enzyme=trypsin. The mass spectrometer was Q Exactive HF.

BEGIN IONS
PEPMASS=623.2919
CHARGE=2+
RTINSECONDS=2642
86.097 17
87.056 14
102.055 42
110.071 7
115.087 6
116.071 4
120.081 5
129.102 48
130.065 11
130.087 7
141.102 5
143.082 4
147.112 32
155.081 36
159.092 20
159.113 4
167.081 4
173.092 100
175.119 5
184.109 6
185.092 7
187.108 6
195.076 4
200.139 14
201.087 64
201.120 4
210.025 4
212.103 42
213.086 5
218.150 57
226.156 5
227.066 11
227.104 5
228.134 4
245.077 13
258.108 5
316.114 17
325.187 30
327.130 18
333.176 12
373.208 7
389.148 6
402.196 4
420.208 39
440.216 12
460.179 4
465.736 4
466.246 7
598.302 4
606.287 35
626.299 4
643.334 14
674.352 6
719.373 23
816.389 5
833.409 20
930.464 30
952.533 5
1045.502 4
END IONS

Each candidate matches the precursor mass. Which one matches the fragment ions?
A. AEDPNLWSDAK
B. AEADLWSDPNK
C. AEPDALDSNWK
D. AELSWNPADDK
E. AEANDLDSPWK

AEDPNLWSDAK, listed as A.

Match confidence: 99%
Ion assignments: 86.097 imm(L/I), 87.056 imm(N), 102.055 imm(E), 129.102 y1-H2O, 130.087 y1-NH3, 147.112 y1, 159.092 imm(W), 173.092 a2, 184.109 internal-PN-CO, 185.092 internal-DP-CO, 200.139 y2-H2O, 201.087 b2, 201.120 y2-NH3, 212.103 internal-PN, 213.086 internal-DP, 218.150 y2, 227.066 internal-ED-H2O, 228.134 internal-NL, 245.077 internal-ED, 316.114 b3, 325.187 internal-PNL, 327.130 internal-DPN, 333.176 y3, 389.148 internal-WSD, 402.196 y4-H2O, 420.208 y4, 440.216 internal-DPNL, 460.179 internal-WSDA, 465.736 y8 2+, 598.302 internal-PNLWS, 606.287 y5, 719.373 y6, 816.389 y7-NH3, 833.409 y7, 930.464 y8, 1045.502 y9